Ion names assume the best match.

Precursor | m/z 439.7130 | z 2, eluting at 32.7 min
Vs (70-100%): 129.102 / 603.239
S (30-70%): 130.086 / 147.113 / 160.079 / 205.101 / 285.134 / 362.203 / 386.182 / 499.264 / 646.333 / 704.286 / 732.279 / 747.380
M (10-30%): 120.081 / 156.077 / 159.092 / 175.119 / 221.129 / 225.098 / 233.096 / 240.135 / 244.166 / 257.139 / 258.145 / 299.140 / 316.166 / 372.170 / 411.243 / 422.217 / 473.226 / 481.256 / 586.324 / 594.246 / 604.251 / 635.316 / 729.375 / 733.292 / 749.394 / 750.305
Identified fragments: {"147.113": "y1+ +K", "362.203": "y3+ +SQ", "499.264": "y4+ +H", "646.333": "y5+ +F", "747.380": "y6+ +T", "233.096": "b2+ +MT", "604.251": "b5+ +FHS", "129.102": "y1-H2O+", "130.086": "y1-NH3+", "258.145": "y2-NH3+", "481.256": "y4-H2O+", "729.375": "y6-H2O+", "205.101": "a2+", "372.170": "int. FHS", "386.182": "int. TFH", "120.081": "immonium F"}
Leading candidate: MTFHSQK
ID confidence: high, 99%
Modifications: none | Elemental formula: C38H59N11O11S | From protein: Kinesin-like protein KIF11 (KIF11, P52732) | Position in protein: 765-771 | Precursor neutral mass: 877.411 Da

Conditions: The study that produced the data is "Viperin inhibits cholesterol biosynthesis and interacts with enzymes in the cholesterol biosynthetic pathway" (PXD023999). The material is from Homo sapiens. The sample: strain: HEK293T; material: cells; genotype: 3x-FLAG empty vector; treatment: anti-FLAG pull-down; extract: anti-FLAG immunoprecipitation. Proteins were proteolysed with trypsin. Acquired on Orbitrap Fusion with HCD.